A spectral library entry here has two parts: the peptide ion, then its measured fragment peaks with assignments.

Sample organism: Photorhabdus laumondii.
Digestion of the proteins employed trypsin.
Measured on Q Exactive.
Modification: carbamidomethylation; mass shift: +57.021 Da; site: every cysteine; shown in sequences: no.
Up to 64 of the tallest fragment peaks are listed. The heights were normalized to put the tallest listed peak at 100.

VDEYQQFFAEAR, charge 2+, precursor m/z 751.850
110.072 9
120.081 9 Imm-F
129.103 18
130.086 4
136.076 43 Imm-Y
147.113 9
169.097 10
171.150 4
175.119 21 y1
181.097 8
186.124 5
187.108 25 a2
215.103 83 b2
217.083 5 internal-DE-CO
218.150 5
228.134 6
240.098 6
245.077 33 internal-DE
246.156 47 y2
247.108 12
257.124 8 internal-QQ
265.118 10 internal-EY-CO
275.103 13 internal-EY-H2O
292.129 23 internal-YQ
293.108 5 internal-EY
313.189 4
316.151 7 a3
326.135 5 b3-H2O
344.146 74 b3
375.200 21 y3
387.166 4
403.162 13
408.141 15 internal-DEY
420.187 6 internal-YQQ
446.236 43 y4
461.202 12
479.214 10 a4
489.744 12 y8-H2O 2+
507.209 12 b4
524.235 4
536.198 6 internal-DEYQ
571.769 4 y9-NH3 2+
593.305 62 y5
635.266 5 b5
740.373 88 y6
743.394 4
763.324 4 b6
816.449 5
846.431 5
850.419 8 y7-H2O
851.406 19 y7-NH3
868.432 100 y7
962.446 5
978.478 6 y8-H2O
979.466 26 y8-NH3
996.490 78 y8
1142.528 5 y9-NH3
1159.554 38 y9
1173.598 4
1270.589 4 y10-H2O
1271.579 5 y10-NH3
1288.598 15 y10
1373.723 5
1403.624 14 y11
Confidence: 99%

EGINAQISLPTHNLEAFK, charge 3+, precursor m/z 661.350
141.066 7
143.118 7 internal-GI-CO
147.113 14 y1
158.093 7 internal-NA-CO
159.077 5 a2
169.061 15 b2-H2O
171.113 5 internal-GI
173.129 15 internal-IS-CO
186.088 10 internal-NA
187.072 28 b2
200.103 17 internal-AQ
201.123 11 internal-IS
214.155 10 internal-QI-CO
228.135 12 internal-IN
242.150 6 internal-QI
254.150 27
282.145 13 b3-H2O
294.181 12 y2
297.120 6
299.172 5 internal-INA
300.155 8 b3
311.171 6
314.146 20 internal-NAQ
351.167 13
365.220 10 y3
368.193 7
369.176 7
382.209 7
396.188 21 b4-H2O
397.170 9 b4-NH3
410.206 5
427.230 6 internal-INAQ
429.728 10 y7 2+
467.226 47 b5-H2O
480.256 5 y8 2+
485.240 5 b5
494.266 7 y4
528.778 75 y9 2+
578.257 11
585.320 17 y10 2+
628.836 25 y11 2+
685.378 30 y12 2+
692.336 9 internal-PTHNLE
721.388 13 y6
740.404 12 y13-H2O 2+
740.896 25 y13-NH3 2+
749.408 13 y13 2+
763.376 10
784.926 17 y14 2+
818.425 5
819.426 9
824.920 6
833.431 6 y15-NH3 2+
841.948 17 y15 2+
847.934 6
858.447 14 y7
886.436 5
910.440 8
959.498 10 y8
1038.539 5 y9-H2O
1056.548 100 y9
1169.635 10 y10
1256.666 32 y11
1369.750 9 y12
Confidence: 99%

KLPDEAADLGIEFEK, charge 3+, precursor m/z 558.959
120.081 100 Imm-F
127.087 24
129.103 30 y1-H2O
130.086 9 y1-NH3
136.076 7
143.118 12
147.113 12 y1
159.092 9
171.113 10
175.119 8
176.107 28
187.087 11
201.124 12
221.129 26
223.155 7
231.115 6
242.187 5 b2
249.123 12
251.150 12
258.164 15
262.151 7
272.178 5
276.156 8 y2
286.156 24
300.152 7 internal-ADL
342.130 11 internal-PDE
352.198 17
361.222 8
399.239 5
413.166 11 internal-PDEA
423.224 18 y3
453.245 7
484.210 5 internal-PDEAA
505.228 6
521.250 21
534.257 9 y4-H2O
552.267 21 y4
583.307 10 b5
592.288 28
593.278 5
599.230 22 internal-PDEAAD
606.812 27
618.309 11 b12-NH3 2+
654.347 15 b6
665.352 12 y5
705.373 15
713.878 13
717.378 11
718.383 18
722.373 59 y6
725.380 7 b7
764.400 14
830.461 16
831.466 37
834.416 14
835.452 14 y7
840.410 45 b8
950.486 10 y8
962.474 27
970.496 6
1010.519 5 b10
1017.548 5
1075.559 19
1212.615 6
Confidence: 99%

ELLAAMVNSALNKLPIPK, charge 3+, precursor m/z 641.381
147.113 10 y1
157.134 7 internal-LA-CO
175.091 4 internal-AM-CO
175.119 4
183.149 4
185.129 14 internal-LA
197.129 18
199.181 23 internal-LL-CO
203.086 9 internal-AM
203.122 6
215.140 78 a2
225.124 12 b2-H2O
226.155 13 y2-H2O
227.176 9 internal-LL
229.101 4
243.134 42 b2
244.166 100 y2
256.166 8 internal-LAA
274.122 10 internal-AAM
298.212 5 internal-LLA
310.213 8
338.208 35 b3-H2O
356.221 9 b3
373.193 4 internal-AAMV
409.246 16 b4-H2O
454.303 21 y4
480.282 5 b5-H2O
567.386 7 y5
597.864 11 y11 2+
600.297 5
647.399 17 y12 2+
650.323 11
677.358 4
706.864 6
707.363 9
712.920 15 y13 2+
722.387 5
741.432 5
748.439 28 y14 2+
764.368 6
783.958 25 y15 2+
791.917 5
792.415 13
809.531 10 y7
840.498 14 y16 2+
865.520 4
905.981 6
922.612 11 y8
951.563 5
971.535 5
993.652 7 y9
1018.533 11
1019.029 39
1042.579 4
1050.638 5
1080.680 10 y10
1113.610 7 b11
1177.694 4 y11-NH3
1181.680 6
1194.726 18 y11
1252.711 8
1293.796 5 y12
1323.749 9
1436.837 4
Confidence: 90%

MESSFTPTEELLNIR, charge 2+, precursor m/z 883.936
175.072 1 internal-SS
175.119 5 y1
188.074 3
233.096 12 a2
235.108 1 internal-SF
249.124 3 internal-FT
261.091 19 b2
286.102 2
288.203 3 y2
304.131 5 internal-SSF-H2O
318.147 2 internal-SFT-H2O
322.140 2 internal-SSF
330.111 3 b3-H2O
336.155 3 internal-SFT
348.122 7 b3
362.138 1
363.137 2
387.166 2
399.133 3
402.246 6 y3
405.178 4
417.144 6 b4-H2O
423.188 4 internal-SSFT
433.170 2
435.156 3 b4
500.181 2
515.331 5 y4
516.208 3
518.200 2
534.221 3
536.217 4
542.804 8 y9 2+
546.201 2
554.228 4 a5
564.213 2 b5-H2O
582.226 2 b5
584.325 1 y10-H2O 2+
593.327 4 y10 2+
600.334 3
604.268 2
628.414 5 y5
647.248 3
657.856 2 y11-H2O 2+
665.261 4 b6-H2O
683.265 3 b6
703.337 2
744.891 2 y13-H2O 2+
757.457 6 y6
816.425 2
874.929 2 prec-H2O 2+
886.500 4 y7
887.469 3
987.546 6 y8
1000.526 3
1023.993 2
1066.589 3 y9-H2O
1084.601 100 y9
1141.625 4
1167.637 1 y10-H2O
1185.649 33 y10
1317.641 2
1332.717 10 y11
1419.752 6 y12
1506.783 10 y13
Confidence: 99%